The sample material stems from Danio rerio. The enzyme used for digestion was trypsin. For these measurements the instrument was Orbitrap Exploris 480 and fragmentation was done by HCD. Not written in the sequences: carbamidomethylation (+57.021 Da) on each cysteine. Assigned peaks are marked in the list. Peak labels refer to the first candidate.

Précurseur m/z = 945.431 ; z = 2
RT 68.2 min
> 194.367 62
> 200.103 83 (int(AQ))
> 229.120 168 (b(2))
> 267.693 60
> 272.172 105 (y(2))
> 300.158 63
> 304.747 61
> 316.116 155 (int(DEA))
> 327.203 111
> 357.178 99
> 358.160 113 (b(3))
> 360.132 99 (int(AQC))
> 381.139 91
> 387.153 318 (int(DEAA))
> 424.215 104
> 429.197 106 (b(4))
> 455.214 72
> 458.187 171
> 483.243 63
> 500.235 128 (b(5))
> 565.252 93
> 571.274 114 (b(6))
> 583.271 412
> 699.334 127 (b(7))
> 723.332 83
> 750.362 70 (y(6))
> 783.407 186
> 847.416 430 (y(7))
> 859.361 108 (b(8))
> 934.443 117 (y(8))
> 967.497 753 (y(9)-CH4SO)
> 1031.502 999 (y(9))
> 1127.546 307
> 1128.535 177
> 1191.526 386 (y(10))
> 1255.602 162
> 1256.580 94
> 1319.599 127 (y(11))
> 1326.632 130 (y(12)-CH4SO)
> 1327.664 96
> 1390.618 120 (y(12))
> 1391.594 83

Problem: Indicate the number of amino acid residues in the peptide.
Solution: Length: 17 residues.

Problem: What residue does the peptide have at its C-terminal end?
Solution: R, arginine.

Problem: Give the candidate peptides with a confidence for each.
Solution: LDEAAAQCPSPPSFM[+15.9949]PR (99%)